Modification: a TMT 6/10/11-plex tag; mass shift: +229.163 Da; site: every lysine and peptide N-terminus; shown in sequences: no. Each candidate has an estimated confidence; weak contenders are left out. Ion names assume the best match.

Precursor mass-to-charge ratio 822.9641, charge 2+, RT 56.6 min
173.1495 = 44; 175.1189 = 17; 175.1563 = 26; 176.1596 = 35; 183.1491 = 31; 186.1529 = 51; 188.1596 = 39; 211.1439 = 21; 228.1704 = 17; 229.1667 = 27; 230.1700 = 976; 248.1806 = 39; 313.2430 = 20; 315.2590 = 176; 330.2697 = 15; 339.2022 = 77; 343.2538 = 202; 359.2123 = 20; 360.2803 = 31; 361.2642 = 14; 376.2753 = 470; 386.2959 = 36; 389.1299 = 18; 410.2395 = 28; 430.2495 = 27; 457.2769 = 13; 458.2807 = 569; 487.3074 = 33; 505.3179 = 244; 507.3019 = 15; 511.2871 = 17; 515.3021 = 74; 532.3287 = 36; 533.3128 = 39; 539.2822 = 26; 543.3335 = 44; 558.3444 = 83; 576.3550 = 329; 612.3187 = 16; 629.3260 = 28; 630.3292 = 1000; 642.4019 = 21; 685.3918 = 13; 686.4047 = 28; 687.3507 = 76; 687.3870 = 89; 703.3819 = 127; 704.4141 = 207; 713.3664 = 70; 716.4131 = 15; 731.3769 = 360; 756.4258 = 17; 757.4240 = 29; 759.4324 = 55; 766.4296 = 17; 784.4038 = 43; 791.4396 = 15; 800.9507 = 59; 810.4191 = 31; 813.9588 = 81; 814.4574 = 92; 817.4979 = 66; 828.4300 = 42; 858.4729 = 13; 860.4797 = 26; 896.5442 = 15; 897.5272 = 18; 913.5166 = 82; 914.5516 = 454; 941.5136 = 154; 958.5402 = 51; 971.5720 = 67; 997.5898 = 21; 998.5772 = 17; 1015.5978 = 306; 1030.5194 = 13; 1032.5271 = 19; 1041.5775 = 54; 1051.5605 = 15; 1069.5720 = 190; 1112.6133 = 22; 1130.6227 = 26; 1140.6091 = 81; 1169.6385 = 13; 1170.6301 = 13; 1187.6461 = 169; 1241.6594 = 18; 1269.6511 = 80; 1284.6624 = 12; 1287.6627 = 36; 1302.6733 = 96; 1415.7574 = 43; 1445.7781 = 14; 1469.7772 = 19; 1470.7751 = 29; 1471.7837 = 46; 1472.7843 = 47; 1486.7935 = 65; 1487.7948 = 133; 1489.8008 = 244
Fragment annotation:
376.2753  y1
505.3179  y2
576.3550  y3
704.4141  y4
817.4979  y5
914.5516  y6
1015.5978  y7
1130.6227  y8
1187.6461  y9
1302.6733  y10
343.2538  b1
458.2807  b2
515.3021  b3
630.3292  b4
731.3769  b5
828.4300  b6
941.5136  b7
1069.5720  b8
1140.6091  b9
1269.6511  b10
558.3444  y3-H2O
686.4047  y4-H2O
687.3870  y4-NH3
896.5442  y6-H2O
897.5272  y6-NH3
997.5898  y7-H2O
998.5772  y7-NH3
1112.6133  y8-H2O
1169.6385  y9-H2O
1170.6301  y9-NH3
1284.6624  y10-H2O
612.3187  b4-H2O
713.3664  b5-H2O
810.4191  b6-H2O
1051.5605  b8-H2O
315.2590  a1
487.3074  a3
703.3819  a5
913.5166  a7
1041.5775  a8
1241.6594  a10
813.9588  parent-H2O++
814.4574  parent-NH3++
183.1491  int PL-CO
211.1439  int PL
339.2022  int PLQ
389.1299  int DGDT
410.2395  int PLQA
539.2822  int PLQAE
230.1700  tag ion
Candidate sequences:
#1 LDGDTPLQAEK	very strong, 99%
Elemental formula: C66[13C]8H123N15[15N]2O24
Calculated monoisotopic mass: 1643.9136 Da
Precursor mass error: +0.0 ppm
Share of listed intensity explained: 80%
Bonds covered: 10 of 10
Source protein: ATP-dependent zinc metalloprotease YME1L (YME1L, F3YDF1)
Taxon: Drosophila melanogaster
Measured neutral mass: 1643.914 Da
Residues the ladder does not order: none

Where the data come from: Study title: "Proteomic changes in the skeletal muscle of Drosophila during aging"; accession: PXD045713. Sample species: Drosophila melanogaster. The sample: run type: fraction series; strain: w1118; material: thorax (skeletal muscle), male; mixed conditions: age 1 week and 8 weeks; fraction: 8. Proteolytic enzyme: trypsin. Instrument = Orbitrap Fusion; fragmentation = HCD.